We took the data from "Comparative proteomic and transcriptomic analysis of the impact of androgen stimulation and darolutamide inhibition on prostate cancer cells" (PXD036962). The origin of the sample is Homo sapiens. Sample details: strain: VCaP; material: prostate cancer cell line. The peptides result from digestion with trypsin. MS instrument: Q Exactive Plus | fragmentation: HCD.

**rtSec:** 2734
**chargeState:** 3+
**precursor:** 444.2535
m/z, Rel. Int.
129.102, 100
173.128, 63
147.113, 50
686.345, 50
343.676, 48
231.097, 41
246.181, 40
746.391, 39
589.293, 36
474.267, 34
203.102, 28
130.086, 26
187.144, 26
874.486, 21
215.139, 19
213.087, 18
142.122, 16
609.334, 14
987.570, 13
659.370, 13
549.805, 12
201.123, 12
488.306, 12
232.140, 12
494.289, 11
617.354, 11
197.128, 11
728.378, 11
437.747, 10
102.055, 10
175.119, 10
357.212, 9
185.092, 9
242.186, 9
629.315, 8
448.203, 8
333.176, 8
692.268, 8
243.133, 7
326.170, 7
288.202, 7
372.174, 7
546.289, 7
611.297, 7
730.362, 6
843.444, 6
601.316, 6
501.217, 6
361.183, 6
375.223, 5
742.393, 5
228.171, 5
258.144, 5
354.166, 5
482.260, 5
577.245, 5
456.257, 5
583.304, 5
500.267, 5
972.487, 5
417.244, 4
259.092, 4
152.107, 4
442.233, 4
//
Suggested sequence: ITELKEEIEVK
Conf.: 0.99
Mods: none; Theoretical neutral mass: 1329.7391 Da; Precursor error: -0.4 ppm; Backbone bonds with an ion: 10 of 10; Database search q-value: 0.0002; Source protein: Prefoldin subunit 4 (PFDN4, Q9NQP4); Organism: Homo sapiens; Order taken from the database: none
Identified fragments: y1-18 = 129.102 | y1 = 147.113 | y2 = 246.181 | y6 = 746.391 | y1-17 = 130.086 | a2 = 187.144 | y7 = 874.486 | b2 = 215.139 | y10(2+) = 609.334 | y8 = 987.570 | y9-18(2+) = 549.805 | y4 = 488.306 | y8(2+) = 494.289 | y5 = 617.354 | b2-18 = 197.128 | y6-18 = 728.378 | y7(2+) = 437.747 | immonium E = 102.055 | y3-18 = 357.212 | b3-18 = 326.170 | internal EEI = 372.174 | b7 = 843.444 | internal EEIE = 501.217 | y3 = 375.223 | y2-18 = 228.171 | internal EEI-18 = 354.166 | internal ELKE = 500.267